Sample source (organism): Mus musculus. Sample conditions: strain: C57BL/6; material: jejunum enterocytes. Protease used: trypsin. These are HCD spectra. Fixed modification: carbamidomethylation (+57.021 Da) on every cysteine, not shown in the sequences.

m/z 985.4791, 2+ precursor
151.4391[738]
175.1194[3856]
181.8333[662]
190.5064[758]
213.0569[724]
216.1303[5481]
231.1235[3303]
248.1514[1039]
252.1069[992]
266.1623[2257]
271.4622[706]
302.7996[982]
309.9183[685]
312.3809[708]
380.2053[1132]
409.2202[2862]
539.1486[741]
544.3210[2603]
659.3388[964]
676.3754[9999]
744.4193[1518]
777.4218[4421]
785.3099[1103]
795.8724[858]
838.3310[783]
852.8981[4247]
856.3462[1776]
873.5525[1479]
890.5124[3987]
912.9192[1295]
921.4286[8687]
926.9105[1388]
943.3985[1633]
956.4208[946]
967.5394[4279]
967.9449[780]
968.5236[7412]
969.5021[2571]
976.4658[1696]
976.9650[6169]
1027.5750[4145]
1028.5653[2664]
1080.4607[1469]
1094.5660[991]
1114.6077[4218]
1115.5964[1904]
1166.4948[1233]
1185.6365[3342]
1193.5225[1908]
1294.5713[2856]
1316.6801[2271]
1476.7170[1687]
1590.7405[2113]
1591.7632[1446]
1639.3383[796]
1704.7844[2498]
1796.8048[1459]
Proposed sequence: KHNNCMASHLTPAVYAR
Posterior probability: 0.99
Lower-ranked matches: -
Formula: C83H132N28O24S2
Precursor mass error: +1.3 ppm
Bond coverage: 13 of 16
Measured neutral mass: 1968.944 Da
Assignments: 175.1194 [y1] | 248.1514 [b2-H2O] | 252.1069 [internal HN] | 266.1623 [b2] | 380.2053 [b3] | 409.2202 [y3] | 659.3388 [y6-NH3] | 676.3754 [y6] | 777.4218 [y7] | 785.3099 [b6] | 795.8724 [y14²⁺] | 838.3310 [b7-H2O] | 852.8981 [y15²⁺] | 856.3462 [b7] | 890.5124 [y8] | 912.9192 [y16-NH3²⁺] | 921.4286 [y16²⁺] | 943.3985 [b8] | 976.4658 [parent-H2O²⁺] | 976.9650 [parent-NH3²⁺] | 1027.5750 [y9] | 1080.4607 [b9] | 1114.6077 [y10] | 1185.6365 [y11] | 1193.5225 [b10] | 1294.5713 [b11] | 1316.6801 [y12] | 1476.7170 [y13] | 1590.7405 [y14] | 1704.7844 [y15]